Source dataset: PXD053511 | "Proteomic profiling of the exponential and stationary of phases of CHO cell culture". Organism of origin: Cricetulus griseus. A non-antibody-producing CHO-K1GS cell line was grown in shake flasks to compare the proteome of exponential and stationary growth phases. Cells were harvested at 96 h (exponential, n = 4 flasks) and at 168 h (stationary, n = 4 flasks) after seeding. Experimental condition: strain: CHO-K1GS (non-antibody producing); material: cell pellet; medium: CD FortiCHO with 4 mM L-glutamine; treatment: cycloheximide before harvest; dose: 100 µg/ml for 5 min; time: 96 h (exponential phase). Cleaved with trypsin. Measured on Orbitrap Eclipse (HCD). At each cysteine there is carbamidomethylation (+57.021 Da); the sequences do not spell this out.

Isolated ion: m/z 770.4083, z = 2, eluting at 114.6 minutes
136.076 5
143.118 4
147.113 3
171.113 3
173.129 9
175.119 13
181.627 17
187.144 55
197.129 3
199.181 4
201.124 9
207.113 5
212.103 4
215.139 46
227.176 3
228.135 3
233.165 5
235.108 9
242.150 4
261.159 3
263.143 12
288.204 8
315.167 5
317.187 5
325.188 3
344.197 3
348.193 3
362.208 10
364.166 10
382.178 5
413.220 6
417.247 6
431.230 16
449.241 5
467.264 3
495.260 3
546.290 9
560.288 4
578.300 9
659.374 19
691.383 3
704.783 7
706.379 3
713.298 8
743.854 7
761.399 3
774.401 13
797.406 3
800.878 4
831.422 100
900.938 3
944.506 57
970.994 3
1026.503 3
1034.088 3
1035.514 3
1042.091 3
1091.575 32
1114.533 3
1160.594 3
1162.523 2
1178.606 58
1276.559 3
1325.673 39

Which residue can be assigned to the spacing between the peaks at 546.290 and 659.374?
Spacing 113.084 -> leucine or isoleucine (L/I), residue mass 113.084.

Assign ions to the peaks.
internal-LG-CO 143.118 | internal-LG 171.113 | y1 175.119 | a2 187.144 | b2-H2O 197.129 | internal-FS-CO 207.113 | b2 215.139 | internal-LF-CO 233.165 | internal-FS 235.108 | internal-LF 261.159 | y2 288.204 | b3-H2O 344.197 | internal-LFS 348.193 | b3 362.208 | internal-FSF-H2O 364.166 | internal-FSF 382.178 | y3 417.247 | b4-H2O 431.230 | b4 449.241 | internal-LFSF 495.260 | y4 546.290 | b5-H2O 578.300 | y5 659.374 | b6-H2O 691.383 | p-H2O++ 761.399 | y6 774.401 | y7 831.422 | y8 944.506 | y9 1091.575 | y10-H2O 1160.594 | y10 1178.606 | y11 1325.673

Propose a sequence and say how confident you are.
TLFSFLGDIEELR (firm, 99%)

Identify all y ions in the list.
y1, y2, y3, y4, y5, y6, y7, y8, y9, y10 and y11.

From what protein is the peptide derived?
Splicing regulatory glutamine/lysine-rich protein 1 (Srek1, G3H4M8), residues 37 to 49.

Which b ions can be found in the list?
b2, b3 and b4.

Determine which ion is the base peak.
m/z 831.422 is y7: the last 7 residues (GDIEELR), charge 1+.